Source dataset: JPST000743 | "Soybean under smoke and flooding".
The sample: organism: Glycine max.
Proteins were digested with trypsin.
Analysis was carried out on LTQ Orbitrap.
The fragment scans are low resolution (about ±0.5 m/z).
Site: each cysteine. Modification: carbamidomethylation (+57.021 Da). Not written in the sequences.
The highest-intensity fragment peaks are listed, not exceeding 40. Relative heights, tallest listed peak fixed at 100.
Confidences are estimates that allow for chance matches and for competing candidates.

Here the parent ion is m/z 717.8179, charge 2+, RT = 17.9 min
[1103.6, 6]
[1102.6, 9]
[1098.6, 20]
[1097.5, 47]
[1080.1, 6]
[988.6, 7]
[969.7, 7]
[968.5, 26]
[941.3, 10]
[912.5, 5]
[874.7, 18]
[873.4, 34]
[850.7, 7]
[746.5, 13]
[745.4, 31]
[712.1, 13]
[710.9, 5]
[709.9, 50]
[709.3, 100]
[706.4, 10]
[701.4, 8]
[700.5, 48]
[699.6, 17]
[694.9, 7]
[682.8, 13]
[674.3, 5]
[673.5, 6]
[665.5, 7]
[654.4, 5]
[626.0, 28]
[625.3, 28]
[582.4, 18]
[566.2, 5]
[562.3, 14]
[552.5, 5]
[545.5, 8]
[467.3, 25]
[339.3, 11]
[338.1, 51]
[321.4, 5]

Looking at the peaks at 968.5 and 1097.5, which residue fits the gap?
Delta = 129.0; match: glutamate (E) (residue mass 129.0).

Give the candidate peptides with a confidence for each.
ANFNDKYDEYR
Conf.: 0.99
Other candidates: none close

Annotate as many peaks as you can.
- 321.4: y2-NH3
- 338.1: y2
- 467.3: y3
- 562.3: b5
- 582.4: y4
- 625.3: y9++
- 709.3: precursor-H2O++
- 745.4: y5
- 746.5: y5 13C
- 873.4: y6
- 968.5: b8
- 969.7: b8 13C
- 988.6: y7
- 1097.5: b9
- 1098.6: b9 13C
- 1102.6: y8
- 1103.6: y8 13C

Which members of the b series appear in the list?
b5, b8 and b9.